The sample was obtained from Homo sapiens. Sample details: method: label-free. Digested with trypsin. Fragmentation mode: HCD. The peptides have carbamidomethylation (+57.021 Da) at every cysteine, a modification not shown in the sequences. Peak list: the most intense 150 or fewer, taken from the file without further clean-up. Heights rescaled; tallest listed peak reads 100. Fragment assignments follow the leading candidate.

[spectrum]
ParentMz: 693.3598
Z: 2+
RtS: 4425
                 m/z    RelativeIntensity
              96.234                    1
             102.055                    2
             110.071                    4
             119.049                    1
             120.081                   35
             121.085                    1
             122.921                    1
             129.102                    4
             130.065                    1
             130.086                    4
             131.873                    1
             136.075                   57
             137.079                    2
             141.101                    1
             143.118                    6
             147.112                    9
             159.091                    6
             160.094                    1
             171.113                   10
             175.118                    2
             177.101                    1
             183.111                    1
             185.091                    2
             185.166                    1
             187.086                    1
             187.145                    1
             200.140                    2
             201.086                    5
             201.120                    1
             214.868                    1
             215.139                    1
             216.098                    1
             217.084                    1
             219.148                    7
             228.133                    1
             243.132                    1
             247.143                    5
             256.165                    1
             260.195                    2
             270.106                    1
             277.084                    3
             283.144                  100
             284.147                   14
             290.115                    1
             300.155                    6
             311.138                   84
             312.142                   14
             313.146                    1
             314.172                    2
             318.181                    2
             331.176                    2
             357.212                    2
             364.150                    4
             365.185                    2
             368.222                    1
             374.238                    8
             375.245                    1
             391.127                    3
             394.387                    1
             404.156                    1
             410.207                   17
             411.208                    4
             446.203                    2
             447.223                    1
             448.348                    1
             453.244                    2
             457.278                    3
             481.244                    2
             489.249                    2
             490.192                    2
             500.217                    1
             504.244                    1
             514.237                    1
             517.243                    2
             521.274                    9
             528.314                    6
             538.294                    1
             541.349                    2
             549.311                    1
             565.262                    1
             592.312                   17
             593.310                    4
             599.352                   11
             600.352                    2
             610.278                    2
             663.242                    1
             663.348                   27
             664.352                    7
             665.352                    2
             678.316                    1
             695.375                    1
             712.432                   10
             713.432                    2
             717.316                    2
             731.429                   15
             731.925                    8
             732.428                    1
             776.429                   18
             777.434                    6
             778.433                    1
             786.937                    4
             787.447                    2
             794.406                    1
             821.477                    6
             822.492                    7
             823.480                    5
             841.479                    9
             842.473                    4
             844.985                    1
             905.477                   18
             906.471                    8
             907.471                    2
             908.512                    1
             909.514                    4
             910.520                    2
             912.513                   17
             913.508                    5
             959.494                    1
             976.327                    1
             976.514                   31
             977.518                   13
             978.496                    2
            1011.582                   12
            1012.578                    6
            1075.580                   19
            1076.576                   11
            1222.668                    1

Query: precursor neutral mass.
1384.705 Da = 2 × (m/z − 1.00728).

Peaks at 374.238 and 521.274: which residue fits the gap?
gap=147.036; residue=methionine (M) with oxidation; residue mass=147.035

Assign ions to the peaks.
- 147.112: y1 +K
- 260.195: y2 +I
- 374.238: y3 +N
- 521.274: y4 +M[+15.9949]
- 592.312: y5 +A
- 663.348: y6 +A
- 776.429: y7 +L
- 905.477: y8 +E
- 453.244: y8(2+)
- 976.514: y9 +A
- 1075.580: y10 +V
- 538.294: y10(2+)
- 311.138: b2 +YF
- 410.207: b3 +V
- 481.244: b4 +A
- 794.406: b7 +ELA
- 129.102: y1-H2O
- 130.086: y1-NH3
- 357.212: y3-NH3
- 457.278: y4-CH4SO
- 504.244: y4-NH3
- 528.314: y5-CH4SO
- 599.352: y6-CH4SO
- 712.432: y7-CH4SO
- 841.479: y8-CH4SO
- 912.513: y9-CH4SO
- 959.494: y9-NH3
- 1011.582: y10-CH4SO
- 283.144: a2
- 143.118: int VA-CO
- 171.113: int VA
- 200.140: int NI-CO
- 201.086: int AE
- 215.139: int EL-CO
- 219.148: int FV-CO
- 228.133: int NI
- 243.132: int EL
- 247.143: int FV
- 256.165: int LAA
- 290.115: int AAM[+15.9949]
- 300.155: int VAE
- 314.172: int AEL
- 318.181: int FVA
- 404.156: int AAM[+15.9949]N
- 446.203: int AM[+15.9949]NI
- 447.223: int FVAE
- 102.055: imm. E
- 120.081: imm. F
- 136.075: imm. Y
- 121.085: imm. F+i
- 137.079: imm. Y+i
- 284.147: a2+i
- 312.142: b2+i
- 313.146: b2+2i
- 375.245: y3+i
- 411.208: b3+i
- 593.310: y5+i
- 600.352: y6-CH4SO+i
- 664.352: y6+i
- 665.352: y6+2i
- 713.432: y7-CH4SO+i
- 777.434: y7+i
- 778.433: y7+2i
- 913.508: y9-CH4SO+i
- 977.518: y9+i
- 1012.578: y10-CH4SO+i
- 1076.576: y10+i

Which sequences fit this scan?
- YFVAELAAM[+15.9949]NIK [0.99]

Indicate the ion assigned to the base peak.
Ion a2 is the peak at m/z 283.144: the first 2 residues (YF), charge 1+, minus CO.